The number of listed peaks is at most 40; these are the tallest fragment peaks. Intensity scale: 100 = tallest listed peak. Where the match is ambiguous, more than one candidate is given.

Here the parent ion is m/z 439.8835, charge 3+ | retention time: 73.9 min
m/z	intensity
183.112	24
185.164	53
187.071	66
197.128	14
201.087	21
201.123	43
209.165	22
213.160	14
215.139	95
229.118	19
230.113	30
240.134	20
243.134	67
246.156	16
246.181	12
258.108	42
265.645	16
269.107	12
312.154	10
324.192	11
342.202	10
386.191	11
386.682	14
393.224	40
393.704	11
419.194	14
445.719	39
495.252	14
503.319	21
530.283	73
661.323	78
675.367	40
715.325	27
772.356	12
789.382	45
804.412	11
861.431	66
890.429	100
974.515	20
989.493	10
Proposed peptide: AGEAVTQMHFAR
Confidence: 99%
Alternative assignments: none close
Elemental formula: C56H88N18O17S; Intensity explained: 55%; Backbone bonds with an ion: 8 of 11; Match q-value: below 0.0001; Species: Chlorobaculum tepidum; Residues whose order the peaks leave open: A1-E3, A11-R12
Ion assignments: 183.11 -> VT-H2O internal, 187.07 -> GE internal, 201.09 -> EA internal, 201.12 -> VT internal, 230.11 -> a(3), 246.16 -> y(2), 258.11 -> b(3), 265.65 -> y(4)++, 269.11 -> MH internal, 386.68 -> y(6)-NH3++, 393.22 -> y(3), 445.72 -> y(7)++, 495.25 -> y(8)++, 530.28 -> y(4), 661.32 -> y(5), 772.36 -> y(6)-NH3, 789.38 -> y(6), 890.43 -> y(7), 989.49 -> y(8)
Another precursor seems to contribute: LEVLGEGDEKVK (3+, m/z 439.24): 243.13 -> b(2), 246.18 -> y(2), 342.20 -> b(3), 503.32 -> y(4), 675.37 -> y(6), 804.41 -> y(7), 861.43 -> y(8), 974.52 -> y(9)

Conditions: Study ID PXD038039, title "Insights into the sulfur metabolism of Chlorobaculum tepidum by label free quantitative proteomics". Taxonomy: Chlorobaculum tepidum TLS. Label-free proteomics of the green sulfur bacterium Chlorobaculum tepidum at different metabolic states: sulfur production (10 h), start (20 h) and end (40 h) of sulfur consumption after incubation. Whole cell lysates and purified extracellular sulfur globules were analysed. Sample conditions: material: whole cell lysate; time: 40 hours post incubation. Proteins were proteolysed with trypsin. Fragmentation: HCD.